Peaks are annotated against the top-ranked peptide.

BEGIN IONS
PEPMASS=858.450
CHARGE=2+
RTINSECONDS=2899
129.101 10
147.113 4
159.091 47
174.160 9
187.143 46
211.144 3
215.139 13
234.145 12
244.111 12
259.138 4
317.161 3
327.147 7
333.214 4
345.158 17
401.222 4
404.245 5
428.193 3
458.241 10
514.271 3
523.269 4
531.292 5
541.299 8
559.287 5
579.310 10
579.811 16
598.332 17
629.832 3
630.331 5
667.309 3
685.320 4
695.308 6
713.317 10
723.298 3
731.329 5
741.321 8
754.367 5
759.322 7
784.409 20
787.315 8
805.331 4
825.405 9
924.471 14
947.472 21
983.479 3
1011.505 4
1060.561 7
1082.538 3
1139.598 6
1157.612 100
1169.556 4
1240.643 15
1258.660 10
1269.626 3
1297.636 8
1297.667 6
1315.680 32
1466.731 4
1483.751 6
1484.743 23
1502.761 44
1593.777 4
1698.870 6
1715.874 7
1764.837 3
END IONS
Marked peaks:
m/z 1157.612: y10
m/z 159.091: W immonium
m/z 187.143: a2
m/z 1315.680: y12
m/z 1484.743: y13-NH3
m/z 947.472: y8
m/z 784.409: y7
m/z 345.158: int. WGT
m/z 598.332: y6
m/z 1240.643: y11-H2O
m/z 215.139: b2
m/z 234.145: y2
m/z 579.310: y10^2
m/z 129.101: y1-H2O
m/z 1258.660: y11
m/z 458.241: b4
m/z 327.147: int. WGT-H2O
m/z 1060.561: y9
m/z 1297.667: y12-H2O
m/z 1139.598: y10-H2O
m/z 1483.751: y13-H2O
m/z 754.367: int. PLYWGH
m/z 531.292: a5
m/z 559.287: b5
m/z 333.214: y3
m/z 147.113: y1
m/z 401.222: b3
m/z 211.144: int. PL
m/z 629.832: y11^2
Proposed peptides:
#1 TIWGTPLYWGHAVSK 99%
Mods: none
Molecular formula: C83H118N20O20
Calculated monoisotopic mass: 1714.8831 Da
Matched intensity: 65%
Observed mass: 1714.885 Da
Order taken from the database: T1-I2, G10-A12

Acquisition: The proteins had been digested by trypsin.